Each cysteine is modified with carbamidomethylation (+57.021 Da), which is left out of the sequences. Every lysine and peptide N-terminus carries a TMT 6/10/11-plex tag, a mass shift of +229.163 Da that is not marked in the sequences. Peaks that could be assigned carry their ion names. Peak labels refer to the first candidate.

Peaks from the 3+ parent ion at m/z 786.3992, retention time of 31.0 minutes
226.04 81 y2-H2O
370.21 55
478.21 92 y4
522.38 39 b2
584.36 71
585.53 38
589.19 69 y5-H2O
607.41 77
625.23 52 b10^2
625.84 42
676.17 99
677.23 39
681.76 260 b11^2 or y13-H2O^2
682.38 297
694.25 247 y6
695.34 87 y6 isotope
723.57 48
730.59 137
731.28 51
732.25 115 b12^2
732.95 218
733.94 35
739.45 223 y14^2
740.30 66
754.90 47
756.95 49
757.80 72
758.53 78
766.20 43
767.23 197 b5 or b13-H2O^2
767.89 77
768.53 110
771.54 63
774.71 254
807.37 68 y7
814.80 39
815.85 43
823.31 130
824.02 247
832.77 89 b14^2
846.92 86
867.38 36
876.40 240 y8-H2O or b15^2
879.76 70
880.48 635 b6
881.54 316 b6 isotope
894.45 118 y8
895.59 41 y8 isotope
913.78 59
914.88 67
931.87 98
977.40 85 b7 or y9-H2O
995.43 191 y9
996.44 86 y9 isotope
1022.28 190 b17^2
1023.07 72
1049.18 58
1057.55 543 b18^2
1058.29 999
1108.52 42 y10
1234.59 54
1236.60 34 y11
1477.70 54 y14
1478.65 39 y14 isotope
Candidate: YESSALPSGQLTSLSEYAS[Dehydrated]R - probable
Chemical formula: C100[13C]4H162N25[15N]O36
Backbone bonds with an ion: 11 of 19
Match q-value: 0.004
Taxon: Homo sapiens
Measured neutral mass: 2356.176 Da
Residues whose order the peaks leave open: Y1-E2, S3-L6, P7-G9, S15-E16, S19-R20

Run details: Sampled organism(s): Homo sapiens. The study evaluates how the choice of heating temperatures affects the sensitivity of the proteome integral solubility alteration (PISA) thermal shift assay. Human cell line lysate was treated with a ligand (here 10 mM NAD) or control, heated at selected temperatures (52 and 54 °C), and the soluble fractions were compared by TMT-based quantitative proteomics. Proteins were digested with trypsin. MS instrument: Orbitrap Fusion | fragmentation: CID. MS2 resolution: low (0.5 m/z tolerance).